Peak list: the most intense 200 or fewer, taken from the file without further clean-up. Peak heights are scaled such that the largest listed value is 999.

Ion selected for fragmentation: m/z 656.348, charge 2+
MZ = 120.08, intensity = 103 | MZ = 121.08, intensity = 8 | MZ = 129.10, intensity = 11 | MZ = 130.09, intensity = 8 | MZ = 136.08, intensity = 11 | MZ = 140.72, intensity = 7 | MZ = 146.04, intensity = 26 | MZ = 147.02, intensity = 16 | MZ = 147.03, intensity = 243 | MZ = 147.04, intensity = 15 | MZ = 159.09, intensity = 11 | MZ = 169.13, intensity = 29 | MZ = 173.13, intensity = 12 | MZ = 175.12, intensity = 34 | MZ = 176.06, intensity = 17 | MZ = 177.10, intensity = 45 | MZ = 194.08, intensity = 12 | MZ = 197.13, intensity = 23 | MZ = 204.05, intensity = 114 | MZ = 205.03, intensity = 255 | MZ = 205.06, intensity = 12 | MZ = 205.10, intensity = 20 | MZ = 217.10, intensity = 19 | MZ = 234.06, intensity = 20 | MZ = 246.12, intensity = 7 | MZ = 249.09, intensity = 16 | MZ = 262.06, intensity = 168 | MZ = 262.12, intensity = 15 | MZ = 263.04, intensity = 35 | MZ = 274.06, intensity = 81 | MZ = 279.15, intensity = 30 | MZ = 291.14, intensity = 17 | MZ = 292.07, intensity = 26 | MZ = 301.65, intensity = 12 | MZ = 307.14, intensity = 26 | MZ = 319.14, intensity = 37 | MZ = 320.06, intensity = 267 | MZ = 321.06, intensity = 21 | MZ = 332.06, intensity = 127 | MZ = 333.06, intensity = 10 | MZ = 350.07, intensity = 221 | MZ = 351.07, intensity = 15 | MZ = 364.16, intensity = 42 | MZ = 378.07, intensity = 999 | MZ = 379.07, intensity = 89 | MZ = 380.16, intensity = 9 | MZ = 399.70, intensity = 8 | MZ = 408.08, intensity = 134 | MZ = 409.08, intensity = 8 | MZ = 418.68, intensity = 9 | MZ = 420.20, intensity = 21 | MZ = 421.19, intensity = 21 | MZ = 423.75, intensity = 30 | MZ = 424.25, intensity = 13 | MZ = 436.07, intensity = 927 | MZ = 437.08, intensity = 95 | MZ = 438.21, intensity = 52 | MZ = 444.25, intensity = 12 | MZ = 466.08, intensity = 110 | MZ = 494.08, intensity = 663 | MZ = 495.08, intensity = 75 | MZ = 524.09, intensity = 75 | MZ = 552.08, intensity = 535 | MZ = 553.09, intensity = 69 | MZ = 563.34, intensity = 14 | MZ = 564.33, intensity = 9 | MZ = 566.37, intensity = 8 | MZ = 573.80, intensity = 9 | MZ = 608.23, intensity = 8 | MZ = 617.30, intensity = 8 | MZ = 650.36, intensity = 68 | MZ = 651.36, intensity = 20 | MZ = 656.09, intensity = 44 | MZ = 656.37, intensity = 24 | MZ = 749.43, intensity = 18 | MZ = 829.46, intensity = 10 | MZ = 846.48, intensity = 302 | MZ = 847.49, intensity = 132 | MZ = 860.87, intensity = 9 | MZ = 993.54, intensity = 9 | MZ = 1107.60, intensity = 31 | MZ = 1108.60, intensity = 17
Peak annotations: 175.12 [y1 +R], 650.36 [y6], 749.43 [y7 +V], 846.48 [y8 +P], 423.75 [y8²⁺], 1107.60 [y11 +GGF], 205.10 [b2 +GF], 262.12 [b3 +G], 319.14 [b4 +G], 829.46 [y8-NH3], 177.10 [a2], 291.14 [a4], 120.08 [imm(F)], 121.08 [imm(F) M+1], 424.25 [y8²⁺ M+1], 651.36 [y6 M+1], 847.49 [y8 M+1], 1108.60 [y11 M+1]
Candidate: GFGGFPVSGAFLR
Reliability: 90%
Mods: none | Formula: C63H90N16O15 | Monoisotopic mass: 1310.6772 Da | Share of listed intensity explained: 13% | Backbone bonds with an ion: 7 of 12 | Precursor neutral mass: 1310.681 Da | Residues whose order the peaks leave open: G1-F2, S8-L12

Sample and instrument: The proteins underwent trypsin digestion. MS/MS on Q Exactive HF, fragmentation by HCD.